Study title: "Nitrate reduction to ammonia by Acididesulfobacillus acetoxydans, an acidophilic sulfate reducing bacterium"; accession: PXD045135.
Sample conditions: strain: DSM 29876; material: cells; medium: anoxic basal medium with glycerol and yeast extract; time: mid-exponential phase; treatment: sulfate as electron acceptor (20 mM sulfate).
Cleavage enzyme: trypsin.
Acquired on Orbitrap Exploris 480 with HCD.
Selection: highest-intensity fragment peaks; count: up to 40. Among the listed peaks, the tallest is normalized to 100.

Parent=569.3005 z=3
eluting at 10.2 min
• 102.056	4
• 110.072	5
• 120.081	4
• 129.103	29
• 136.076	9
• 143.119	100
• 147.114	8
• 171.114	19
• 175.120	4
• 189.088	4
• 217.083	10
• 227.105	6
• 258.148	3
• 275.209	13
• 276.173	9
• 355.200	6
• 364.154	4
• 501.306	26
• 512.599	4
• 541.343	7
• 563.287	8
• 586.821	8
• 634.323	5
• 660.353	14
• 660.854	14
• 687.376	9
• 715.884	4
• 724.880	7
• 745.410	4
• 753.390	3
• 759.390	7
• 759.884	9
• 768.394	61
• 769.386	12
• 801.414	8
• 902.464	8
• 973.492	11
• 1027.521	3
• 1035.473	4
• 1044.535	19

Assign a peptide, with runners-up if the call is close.
GISEFKAATNGEPEKK
Estimated confidence: 0.99

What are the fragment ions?
y1 147.114
y2 275.209
y4 501.306
y6 687.376
y7 801.414
y8 902.464
y9 973.492
y10 1044.535
y11 2+ 586.821
y12 2+ 660.353
y13 2+ 724.880
y14 2+ 768.394
y14 3+ 512.599
b2 171.114
b3 258.148
y1-H2O 129.103
y10-NH3 1027.521
y14-H2O 2+ 759.390
y14-NH3 2+ 759.884
a2 143.119
int. SE-CO 189.088
int. SE 217.083
int. EP 227.105
int. FK 276.173
int. PEK 355.200
int. SEF 364.154
E immonium 102.056
F immonium 120.081
y12 2+ iso1 660.854